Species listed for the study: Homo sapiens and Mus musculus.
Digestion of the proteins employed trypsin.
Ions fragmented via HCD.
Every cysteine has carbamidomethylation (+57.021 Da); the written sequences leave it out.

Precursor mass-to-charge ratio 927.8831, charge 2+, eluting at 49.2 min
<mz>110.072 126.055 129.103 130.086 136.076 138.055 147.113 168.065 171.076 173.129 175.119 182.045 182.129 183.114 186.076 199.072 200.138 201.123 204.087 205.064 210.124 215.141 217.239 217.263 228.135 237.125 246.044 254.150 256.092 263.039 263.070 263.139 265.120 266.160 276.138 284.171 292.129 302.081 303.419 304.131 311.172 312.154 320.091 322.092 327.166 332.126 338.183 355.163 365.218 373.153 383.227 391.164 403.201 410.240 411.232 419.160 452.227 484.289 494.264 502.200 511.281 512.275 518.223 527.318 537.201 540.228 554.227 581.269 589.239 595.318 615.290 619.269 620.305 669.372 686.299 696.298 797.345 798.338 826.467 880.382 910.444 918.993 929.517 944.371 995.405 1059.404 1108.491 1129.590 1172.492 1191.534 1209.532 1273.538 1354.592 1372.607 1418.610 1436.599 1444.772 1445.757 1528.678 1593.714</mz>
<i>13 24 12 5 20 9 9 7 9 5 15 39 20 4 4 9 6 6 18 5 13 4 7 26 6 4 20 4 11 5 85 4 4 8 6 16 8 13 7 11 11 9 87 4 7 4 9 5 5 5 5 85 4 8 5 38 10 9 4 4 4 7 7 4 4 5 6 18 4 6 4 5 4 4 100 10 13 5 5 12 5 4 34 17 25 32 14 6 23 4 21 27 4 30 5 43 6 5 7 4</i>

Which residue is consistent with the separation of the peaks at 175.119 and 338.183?
The observed gap, 163.064, agrees with the residue mass of tyrosine (Y), 163.063.

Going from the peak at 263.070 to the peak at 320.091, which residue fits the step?
Observed 57.021, residue mass 57.021, matched to glycine (G).

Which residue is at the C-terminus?
R (arginine).

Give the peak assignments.
136.076 imm Y | 175.119 y1 | 199.072 b2-CH4SO | 256.092 b3-CH4SO | 263.070 b2 | 302.081 b3-H2O | 304.131 internal M[+15.9949]GV | 320.091 b3 | 338.183 y2 | 355.163 b4-CH4SO | 391.164 a4 | 419.160 b4 | 452.227 y3 | 518.223 b5-CH4SO | 581.269 y4 | 619.269 b6-CH4SO | 696.298 y5 | 797.345 y6 | 880.382 y7-CH4SO | 944.371 y7 | 995.405 y8-CH4SO | 1059.404 y8 | 1108.491 y9-CH4SO | 1172.492 y9 | 1209.532 y10-CH4SO | 1273.538 y10 | 1372.607 y11-CH4SO | 1436.599 y11

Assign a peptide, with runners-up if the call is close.
DM[+15.9949]GVYTLDM[+15.9949]TDENYR
Confidence: 99%

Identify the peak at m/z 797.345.
At m/z 797.345: y6, corresponding to the last 6 residues (TDENYR), charge 1+.

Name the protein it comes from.
Cell adhesion molecule CEACAM1 (Ceacam1, P31809, Mus musculus), residues 116 to 130.